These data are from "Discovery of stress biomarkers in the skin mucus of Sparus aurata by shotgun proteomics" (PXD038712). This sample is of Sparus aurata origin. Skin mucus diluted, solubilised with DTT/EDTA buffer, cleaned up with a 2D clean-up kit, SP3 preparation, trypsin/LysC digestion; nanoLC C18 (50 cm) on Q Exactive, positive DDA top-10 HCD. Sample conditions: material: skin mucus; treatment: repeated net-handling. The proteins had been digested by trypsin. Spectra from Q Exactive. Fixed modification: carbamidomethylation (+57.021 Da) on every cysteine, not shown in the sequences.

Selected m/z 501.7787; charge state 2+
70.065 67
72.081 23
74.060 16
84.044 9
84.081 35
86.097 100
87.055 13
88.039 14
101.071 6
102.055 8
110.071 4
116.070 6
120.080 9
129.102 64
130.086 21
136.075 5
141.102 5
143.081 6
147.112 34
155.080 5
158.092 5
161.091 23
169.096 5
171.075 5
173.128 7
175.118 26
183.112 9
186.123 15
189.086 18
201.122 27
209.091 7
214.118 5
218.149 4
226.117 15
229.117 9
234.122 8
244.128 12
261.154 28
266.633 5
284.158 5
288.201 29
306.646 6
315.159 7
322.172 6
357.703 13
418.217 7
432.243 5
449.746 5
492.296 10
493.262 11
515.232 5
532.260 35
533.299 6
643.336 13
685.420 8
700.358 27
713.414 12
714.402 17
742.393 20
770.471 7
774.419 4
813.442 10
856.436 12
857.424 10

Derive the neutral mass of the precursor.
Taking the proton mass 1.00728 off the m/z and then multiplying by 2 gives 1001.543 Da.

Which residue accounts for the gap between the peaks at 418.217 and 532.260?
Taking the difference yields 114.043, in agreement with asparagine (N), residue mass 114.043.

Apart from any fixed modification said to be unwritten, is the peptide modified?
No reportable modification.

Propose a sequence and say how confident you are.
#1 NFRNPLNK	very high

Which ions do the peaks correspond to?
70.065  P immonium
84.081  K-NH3 immonium
86.097  L/I immonium
87.055  a1
120.080  F immonium
129.102  y1-H2O
130.086  y1-NH3
147.112  y1
234.122  a2
244.128  y2-NH3
261.154  y2
266.633  b4(2+)
306.646  b5-NH3(2+)
315.159  b5(2+)
418.217  b3
493.262  p-NH3(2+)
515.232  b4-NH3
532.260  b4
714.402  a6
742.393  b6
856.436  b7

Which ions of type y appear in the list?
y1 and y2.